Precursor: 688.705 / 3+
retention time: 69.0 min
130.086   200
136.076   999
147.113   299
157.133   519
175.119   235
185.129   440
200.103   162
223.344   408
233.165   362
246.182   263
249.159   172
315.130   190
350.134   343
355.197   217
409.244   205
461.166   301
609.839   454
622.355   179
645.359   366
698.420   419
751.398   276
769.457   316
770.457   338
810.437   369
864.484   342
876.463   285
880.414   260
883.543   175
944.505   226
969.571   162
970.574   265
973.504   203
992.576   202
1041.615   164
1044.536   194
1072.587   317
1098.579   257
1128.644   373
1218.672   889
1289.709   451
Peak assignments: y1-NH3 130.086; immonium Y 136.076; y1 147.113; a2 157.133; b2 185.129; int(AQ) 200.103; y2 246.182; int(QGE) 315.130; int(GEY) 350.134; int(PEK) 355.197; y3 409.244; y10++ 609.839; y5 622.355; y11++ 645.359; y6 751.398; y7 864.484; y15++ 876.463; y8 992.576; y10 1218.672; y11 1289.709
Rank 1: LAQGEYIAPEKIENVYVK
Certainty: 0.99
Mods: none | Formula: C95H150N22O29 | Calculated mass: 2063.0939 Da | Intensity explained: 57% | From protein: Long-chain-fatty-acid--CoA ligase (KK1_007740, A0A151U6Y4) | Location: 555-572 | Organism: Cajanus cajan | Residues whose order the peaks leave open: L1-A2, G4-I7, P9-E10, N14-V15

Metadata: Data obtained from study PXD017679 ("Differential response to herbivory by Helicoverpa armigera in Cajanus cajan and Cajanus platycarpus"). The sample comes from Cajanus cajan. Protease for the digest: trypsin. The measurements were made on Q Exactive HF.